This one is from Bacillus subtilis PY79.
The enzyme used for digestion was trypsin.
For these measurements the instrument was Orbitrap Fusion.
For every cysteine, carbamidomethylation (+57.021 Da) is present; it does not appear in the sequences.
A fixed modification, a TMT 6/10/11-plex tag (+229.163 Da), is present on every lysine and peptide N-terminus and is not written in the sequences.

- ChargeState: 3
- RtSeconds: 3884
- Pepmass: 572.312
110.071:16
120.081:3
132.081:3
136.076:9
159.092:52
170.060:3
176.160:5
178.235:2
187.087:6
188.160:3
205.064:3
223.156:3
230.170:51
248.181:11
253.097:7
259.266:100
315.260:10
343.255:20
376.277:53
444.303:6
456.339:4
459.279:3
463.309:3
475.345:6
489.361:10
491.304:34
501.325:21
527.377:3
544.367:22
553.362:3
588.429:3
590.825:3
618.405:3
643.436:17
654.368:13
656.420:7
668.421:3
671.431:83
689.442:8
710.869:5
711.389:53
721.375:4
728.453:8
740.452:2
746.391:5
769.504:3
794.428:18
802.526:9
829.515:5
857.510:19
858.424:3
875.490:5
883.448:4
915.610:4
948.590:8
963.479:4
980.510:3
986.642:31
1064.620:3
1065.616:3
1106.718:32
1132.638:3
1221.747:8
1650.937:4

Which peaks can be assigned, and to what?
b5: 671.431
y1: 376.277
y4: 711.389
W immonium: 159.092
whole tag: 230.170
y2: 491.304
b3: 501.325
b1: 343.255
b6: 857.510
y5-CH4SO: 794.428
a5: 643.436
y3: 654.368
a1: 315.260
Y immonium: 136.076
b2: 444.303
a6: 829.515
y5: 858.424
internal-M(ox)G: 205.064
y6-CH4SO: 980.510

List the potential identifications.
#1 ITGAVWM(ox)GYDK: 99%

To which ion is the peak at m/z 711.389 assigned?
The signal at m/z 711.389 is annotated y4: the last 4 residues (GYDK), charge 1+.

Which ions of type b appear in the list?
b1, b2, b3, b5 and b6.